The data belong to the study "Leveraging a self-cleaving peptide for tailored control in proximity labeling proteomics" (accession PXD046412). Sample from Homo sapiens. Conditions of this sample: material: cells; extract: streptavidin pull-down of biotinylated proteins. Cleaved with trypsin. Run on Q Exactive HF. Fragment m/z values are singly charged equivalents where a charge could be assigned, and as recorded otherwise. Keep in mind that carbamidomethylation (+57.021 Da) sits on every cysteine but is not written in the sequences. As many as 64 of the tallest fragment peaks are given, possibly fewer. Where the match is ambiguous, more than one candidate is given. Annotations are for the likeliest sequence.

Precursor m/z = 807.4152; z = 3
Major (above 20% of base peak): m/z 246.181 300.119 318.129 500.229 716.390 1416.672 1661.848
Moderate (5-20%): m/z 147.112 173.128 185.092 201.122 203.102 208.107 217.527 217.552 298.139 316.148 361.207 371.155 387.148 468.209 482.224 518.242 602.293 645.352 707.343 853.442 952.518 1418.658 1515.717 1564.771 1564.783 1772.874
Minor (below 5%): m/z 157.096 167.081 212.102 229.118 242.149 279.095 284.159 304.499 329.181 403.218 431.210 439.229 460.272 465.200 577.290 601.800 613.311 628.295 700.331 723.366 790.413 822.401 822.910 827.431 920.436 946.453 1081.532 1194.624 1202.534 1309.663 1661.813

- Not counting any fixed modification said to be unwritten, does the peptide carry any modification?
  No, nothing to report.

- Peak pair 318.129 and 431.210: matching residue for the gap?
  Subtraction gives 113.081, which matches the residue mass of leucine or isoleucine (L/I) (113.084).

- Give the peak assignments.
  [(147.112, "y1 +K"), (246.181, "y2 +V"), (361.207, "y3 +D"), (460.272, "y4 +V"), (645.352, "y6 +GQ"), (716.390, "y7 +A"), (853.442, "y8 +H"), (952.518, "y9 +V"), (1194.624, "y11 +LE"), (1309.663, "y12 +D"), (1564.783, "y15 +PSA"), (1661.848, "y16 +P"), (203.102, "b2 +TT"), (318.129, "b3 +D"), (431.210, "b4 +L"), (518.242, "b5 +S"), (822.910, "y16-NH3^2"), (1772.874, "y17-NH3"), (185.092, "b2-H2O"), (300.119, "b3-H2O"), (500.229, "b5-H2O"), (613.311, "b6-H2O"), (403.218, "a4"), (173.128, "internal LS-CO"), (201.122, "internal LS"), (229.118, "internal DL"), (242.149, "internal IQ"), (298.139, "internal DLS-H2O"), (316.148, "internal DLS"), (329.181, "internal SIQ"), (371.155, "internal PSAD"), (468.209, "internal PPSAD")]

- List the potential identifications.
  TTDLSIQPPSADLEVHAGQVDVK (0.99)